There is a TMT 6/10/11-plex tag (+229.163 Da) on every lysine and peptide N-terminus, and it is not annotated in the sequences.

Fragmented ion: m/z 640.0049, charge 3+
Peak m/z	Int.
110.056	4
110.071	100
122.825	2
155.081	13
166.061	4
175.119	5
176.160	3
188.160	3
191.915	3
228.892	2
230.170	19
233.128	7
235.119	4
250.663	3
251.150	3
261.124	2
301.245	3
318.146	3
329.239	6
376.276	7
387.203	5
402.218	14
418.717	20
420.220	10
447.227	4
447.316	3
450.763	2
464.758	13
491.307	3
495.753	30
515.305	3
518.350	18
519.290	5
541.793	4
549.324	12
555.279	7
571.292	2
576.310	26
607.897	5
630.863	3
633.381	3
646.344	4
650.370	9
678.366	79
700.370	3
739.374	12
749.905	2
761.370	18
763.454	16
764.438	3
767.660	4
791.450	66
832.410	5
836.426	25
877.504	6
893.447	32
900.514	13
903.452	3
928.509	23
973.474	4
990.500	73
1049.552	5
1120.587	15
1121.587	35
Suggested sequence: VGYEIHPGPYGVGTSR
Probability correct: 99%
Mods: only the fixed ones
Formula: C84[13C]4H133N22[15N]O25
Error: -1.0 ppm
Intensity explained: 77%
Bond coverage: 12 of 15
What each peak is:
* 110.07 = imm H
* 155.08 = int(PG)
* 175.12 = y1
* 230.17 = cleaved tag
* 233.13 = int(PY-CO)
* 235.12 = int(HP)
* 251.15 = int(IH)
* 261.12 = int(PY)
* 301.25 = a1
* 318.15 = int(GPY)
* 329.24 = b1
* 418.72 = y8++
* 420.22 = y4
* 447.23 = y9++
* 464.76 = b6++
* 495.75 = y10++
* 519.29 = y5
* 541.79 = b8++
* 549.32 = b3
* 555.28 = y11-H2O++
* 576.31 = y6
* 650.37 = a4
* 678.37 = b4
* 700.37 = b11++
* 739.37 = y7
* 749.91 = b12++
* 763.45 = a5
* 791.45 = b5
* 836.43 = y8
* 893.45 = y9
* 900.51 = a6
* 928.51 = b6
* 973.47 = y10-NH3
* 990.50 = y10

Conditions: The sample was taken from Lacticaseibacillus rhamnosus. Conditions of this sample: strain: BS-Pro-8 (KCTC 15876BP); material: bacterial vesicles (extracellular vesicles and cell-derived vesicles, pooled); method: TMT 6-plex, nano-LC C18, Orbitrap Exploris 480; tmt channels: extracellular vesicles and cell-derived vesicles. Enzyme: trypsin. The spectra were recorded with HCD fragmentation.